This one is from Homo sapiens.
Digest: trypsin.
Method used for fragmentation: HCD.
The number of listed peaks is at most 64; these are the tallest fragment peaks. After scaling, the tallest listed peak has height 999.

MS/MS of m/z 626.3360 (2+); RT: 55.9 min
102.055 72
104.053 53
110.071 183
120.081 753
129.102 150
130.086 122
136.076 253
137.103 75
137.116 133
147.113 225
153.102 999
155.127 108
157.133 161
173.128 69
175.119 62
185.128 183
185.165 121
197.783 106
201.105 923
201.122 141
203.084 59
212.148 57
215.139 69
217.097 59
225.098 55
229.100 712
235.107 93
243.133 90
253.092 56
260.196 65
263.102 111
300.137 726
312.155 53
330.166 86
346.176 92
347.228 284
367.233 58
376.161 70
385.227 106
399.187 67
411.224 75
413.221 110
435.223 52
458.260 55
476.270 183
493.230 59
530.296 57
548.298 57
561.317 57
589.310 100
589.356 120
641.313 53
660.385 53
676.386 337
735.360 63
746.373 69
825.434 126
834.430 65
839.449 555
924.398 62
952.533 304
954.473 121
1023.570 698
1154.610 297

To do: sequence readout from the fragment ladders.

Precursor (2+) at m/z 626.3360: neutral mass 1250.657 Da.

y series | from C-terminus | start H2O + H+ (19.018):
y1 147.113: +128.095 = K
y2 260.196: +113.083 = L/I
y3 347.228: +87.032 = S
y4 476.270: +129.042 = E
y5 589.356: +113.086 = L/I
y6 676.386: +87.030 = S
y7 839.449: +163.063 = Y
y8 952.533: +113.084 = L/I
y9 1023.570: +71.037 = A
y10 1154.610: +131.040 = M
Delta mass, final y ion to intact peptide (MH+): 97.05 = P

For the b series, read from the N-terminus and start from a proton (1.007):
b2 229.100: +228.093 = maybe D + L/I, or E + V, or M + P, or N + N; order not shown
b3 300.137: +71.037 = A
b4 413.221: +113.084 = L/I

The peptide comes out as PMALYSLESIK, calculated mass 1250.658 Da. Caveat: nothing in these steps tells L from I.

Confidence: 0.99
Identified fragments:
ion	m/z
a2	201.11
b3	300.14
b2	229.10
y9	1023.57
y7	839.45
y6	676.39
y8	952.53
y10	1154.61
y3	347.23
immonium Y	136.08
y1	147.11
internal AL	185.13
y4	476.27
internal AL-28	157.13
y1-18	129.10
internal SL	201.12
y1-17	130.09
y5	589.36
b4	413.22
a4	385.23
internal LE	243.13
internal SLE	330.17
y7-18(2+)	411.22
immonium E	102.06
internal LE-28	215.14
internal SL-28	173.13
y2	260.20
internal YSLE	493.23
internal MA	203.08
y4-18	458.26
immonium M	104.05
internal SLE-18	312.16
internal ALYS	435.22